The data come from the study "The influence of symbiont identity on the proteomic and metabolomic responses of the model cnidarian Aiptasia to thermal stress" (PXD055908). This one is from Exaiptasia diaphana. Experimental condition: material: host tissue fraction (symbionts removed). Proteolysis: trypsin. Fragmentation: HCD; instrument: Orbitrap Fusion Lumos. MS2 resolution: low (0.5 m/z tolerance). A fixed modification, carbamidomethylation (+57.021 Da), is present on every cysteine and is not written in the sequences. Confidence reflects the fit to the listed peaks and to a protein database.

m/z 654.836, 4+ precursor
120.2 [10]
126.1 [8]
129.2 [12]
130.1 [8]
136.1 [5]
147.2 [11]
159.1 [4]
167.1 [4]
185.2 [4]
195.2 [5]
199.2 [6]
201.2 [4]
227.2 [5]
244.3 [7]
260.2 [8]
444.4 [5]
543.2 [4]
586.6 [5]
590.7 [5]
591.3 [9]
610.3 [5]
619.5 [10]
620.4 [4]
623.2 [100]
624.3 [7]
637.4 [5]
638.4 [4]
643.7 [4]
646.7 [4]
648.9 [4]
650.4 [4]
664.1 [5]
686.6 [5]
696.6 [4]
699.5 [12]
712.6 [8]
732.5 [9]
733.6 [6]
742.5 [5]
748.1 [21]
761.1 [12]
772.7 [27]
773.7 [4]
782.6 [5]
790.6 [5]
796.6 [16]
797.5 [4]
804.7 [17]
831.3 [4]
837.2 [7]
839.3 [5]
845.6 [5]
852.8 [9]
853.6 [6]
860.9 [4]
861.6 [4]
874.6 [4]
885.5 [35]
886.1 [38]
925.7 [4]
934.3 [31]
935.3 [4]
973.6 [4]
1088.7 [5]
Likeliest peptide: ESSQEINRLNEDIDGAIISAWKK
Probability: 90%
Chemical formula: C112H182N32O40
Cleavages seen: 7 of 22
Protein match: Alanine--tRNA ligase (A0A913XWS2)
Organism: Exaiptasia diaphana
Measured neutral mass: 2615.315 Da
Stretches of unproven order: E1-R8, L9-I13, G15-A16, S19-K22
Fragment matches: 147.2 y1, 619.5 y5, 732.5 y6, 845.6 y7, 973.6 y9, 1088.7 y10, 837.2 y15 2+, 886.1 b16 2+, 129.2 y1-H2O, 199.2 b2-H2O, 699.5 b12-H2O 2+, 934.3 b17-H2O 2+ or b17-NH3 2+, 159.1 immonium W, 620.4 y5 13C